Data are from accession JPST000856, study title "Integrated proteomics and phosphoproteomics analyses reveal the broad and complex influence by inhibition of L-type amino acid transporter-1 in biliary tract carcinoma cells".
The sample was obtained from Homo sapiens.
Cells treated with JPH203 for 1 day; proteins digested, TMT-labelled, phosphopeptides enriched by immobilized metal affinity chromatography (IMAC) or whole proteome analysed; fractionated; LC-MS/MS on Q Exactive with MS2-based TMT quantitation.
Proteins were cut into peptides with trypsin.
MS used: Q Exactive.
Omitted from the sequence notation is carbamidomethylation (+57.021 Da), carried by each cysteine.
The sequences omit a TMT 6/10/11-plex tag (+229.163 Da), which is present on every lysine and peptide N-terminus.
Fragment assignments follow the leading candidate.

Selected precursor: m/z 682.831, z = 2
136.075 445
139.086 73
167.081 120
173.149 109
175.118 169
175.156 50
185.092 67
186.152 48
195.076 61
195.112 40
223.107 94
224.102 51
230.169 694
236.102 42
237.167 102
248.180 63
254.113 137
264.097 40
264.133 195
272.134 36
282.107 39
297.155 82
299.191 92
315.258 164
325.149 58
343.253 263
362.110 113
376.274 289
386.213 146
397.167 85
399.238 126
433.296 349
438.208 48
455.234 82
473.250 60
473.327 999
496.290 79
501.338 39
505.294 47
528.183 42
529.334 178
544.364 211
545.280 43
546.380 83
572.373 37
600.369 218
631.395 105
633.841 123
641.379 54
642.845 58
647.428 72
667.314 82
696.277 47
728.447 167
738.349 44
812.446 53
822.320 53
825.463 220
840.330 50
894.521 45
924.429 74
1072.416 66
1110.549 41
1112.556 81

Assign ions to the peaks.
230.169 (tag ion) | 343.253 (b1) | 600.369 (b3) | 529.334 (b2) | 175.118 (y1) | 315.258 (a1) | 386.213 (y3) | 633.841 (precursor-H3PO4²⁺) | 667.314 (y6-H3PO4) | 455.234 (y4-H3PO4) | 924.429 (y8-H3PO4) | 812.446 (b5) | 738.349 (y7-H3PO4) | 501.338 (a2) | 572.373 (a3) | 272.134 (y2-NH3)

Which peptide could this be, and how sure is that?
LWAPDS[Phospho]PNR
Match probability: 99%